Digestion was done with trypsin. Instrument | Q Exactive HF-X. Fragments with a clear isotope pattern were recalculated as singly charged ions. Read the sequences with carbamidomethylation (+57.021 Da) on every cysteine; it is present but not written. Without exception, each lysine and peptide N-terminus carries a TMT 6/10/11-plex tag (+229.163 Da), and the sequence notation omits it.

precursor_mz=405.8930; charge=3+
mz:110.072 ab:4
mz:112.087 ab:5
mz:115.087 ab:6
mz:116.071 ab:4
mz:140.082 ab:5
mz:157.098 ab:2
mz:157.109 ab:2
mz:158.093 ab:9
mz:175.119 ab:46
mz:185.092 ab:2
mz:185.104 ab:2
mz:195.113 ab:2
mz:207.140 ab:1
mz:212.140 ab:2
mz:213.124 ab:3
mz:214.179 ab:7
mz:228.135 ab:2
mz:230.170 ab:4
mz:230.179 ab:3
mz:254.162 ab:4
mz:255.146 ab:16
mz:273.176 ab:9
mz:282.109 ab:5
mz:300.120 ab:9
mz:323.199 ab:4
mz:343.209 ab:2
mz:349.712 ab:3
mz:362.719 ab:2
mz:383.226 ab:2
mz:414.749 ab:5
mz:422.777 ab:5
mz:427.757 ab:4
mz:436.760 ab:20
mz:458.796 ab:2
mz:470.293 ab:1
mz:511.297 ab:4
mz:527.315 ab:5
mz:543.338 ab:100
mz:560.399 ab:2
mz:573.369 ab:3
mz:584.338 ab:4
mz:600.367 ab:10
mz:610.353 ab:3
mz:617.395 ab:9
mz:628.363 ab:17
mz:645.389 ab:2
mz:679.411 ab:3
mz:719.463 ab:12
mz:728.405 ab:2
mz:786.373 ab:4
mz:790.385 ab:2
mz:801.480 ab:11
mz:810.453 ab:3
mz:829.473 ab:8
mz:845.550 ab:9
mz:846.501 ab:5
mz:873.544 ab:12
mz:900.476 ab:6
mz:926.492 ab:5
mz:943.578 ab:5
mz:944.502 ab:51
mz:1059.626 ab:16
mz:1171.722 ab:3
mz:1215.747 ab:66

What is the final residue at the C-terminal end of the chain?
Arginine, R.

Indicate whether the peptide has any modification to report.
None to report.

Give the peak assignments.
175.119 [y1 +R], 645.389 [b4], 323.199 [b4(2+)], 829.473 [b6 +PS], 944.502 [b7 +D], 157.109 [y1-18], 158.093 [y1-17], 254.162 [y2-18], 255.146 [y2-17], 470.293 [b2-17], 527.315 [b3-17], 628.363 [b4-17], 362.719 [b5-18(2+)], 926.492 [b7-18], 617.395 [a4], 801.480 [a6], 282.109 [internal PSD-18], 300.120 [internal PSD], 112.087 [R-17 immonium], 230.170 [whole tag]

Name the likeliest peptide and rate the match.
RTGTPSDPR
Confidence: 0.95

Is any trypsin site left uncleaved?
n = 1; after R1.